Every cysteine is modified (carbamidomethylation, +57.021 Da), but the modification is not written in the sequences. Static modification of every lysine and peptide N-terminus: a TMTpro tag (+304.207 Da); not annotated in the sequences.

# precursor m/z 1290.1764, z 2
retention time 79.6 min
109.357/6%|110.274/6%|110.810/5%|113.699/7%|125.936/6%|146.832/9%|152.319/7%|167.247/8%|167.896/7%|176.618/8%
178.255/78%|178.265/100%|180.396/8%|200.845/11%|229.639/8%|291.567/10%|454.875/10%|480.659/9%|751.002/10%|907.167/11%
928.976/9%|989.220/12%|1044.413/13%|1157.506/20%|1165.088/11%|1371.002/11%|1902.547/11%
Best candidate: IQKLESDISAQMEYCR
ID confidence: low
Could also be: none in contention
Neutral mass: 2578.338 Da
Fragment assignments: y8 1044.413 | y9 1157.506

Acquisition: Taxonomy: Mus musculus. Recorded for this sample: material: heart. The peptides come from proteins digested with trypsin. Instrument: Orbitrap Fusion Lumos (fragmentation by HCD).